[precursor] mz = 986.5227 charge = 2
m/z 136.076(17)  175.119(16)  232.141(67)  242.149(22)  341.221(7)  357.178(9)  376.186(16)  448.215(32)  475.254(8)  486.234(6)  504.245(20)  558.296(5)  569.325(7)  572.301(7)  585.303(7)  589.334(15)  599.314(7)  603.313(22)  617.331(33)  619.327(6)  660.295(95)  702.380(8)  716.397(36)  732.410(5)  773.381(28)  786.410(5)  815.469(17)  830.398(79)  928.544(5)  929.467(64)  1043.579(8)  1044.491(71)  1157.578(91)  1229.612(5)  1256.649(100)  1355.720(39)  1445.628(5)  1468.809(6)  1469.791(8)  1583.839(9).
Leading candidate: GAIFDLVVLDVGLPDTDGR, probability 99%
Elemental formula: C88H142N22O29
Monoisotopic mass: 1971.0313 Da
Precursor error: -0.2 ppm
Cleavages seen: 14 of 18
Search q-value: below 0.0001
From protein: Two component transcriptional regulator, winged helix family (Pden_2374, A1B4M0)
Protein positions: 47-65
Organism: Paracoccus denitrificans
Matched peaks:
y12 1256.649
y6 660.295
y11 1157.578
y8 830.398
y10 1044.491
y2 232.141
y9 929.467
y13 1355.720
b7 716.397
b6 617.331
y4 448.215
y7 773.381
b3 242.149
b5 504.245
b8 815.469
int(IFD) 376.186
y1 175.119
a6 589.334
y15 1583.839
int(FDLV) 475.254
b10 1043.579
b6-H2O 599.314
b5-H2O 486.234
y14 1468.809
b9 928.544

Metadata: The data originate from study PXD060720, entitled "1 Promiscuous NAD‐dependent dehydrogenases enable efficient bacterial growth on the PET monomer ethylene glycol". Organism(s): Paracoccus denitrificans SD1. Experimental condition: material: cells. Protease: trypsin. Measured on Orbitrap Exploris 480 (HCD).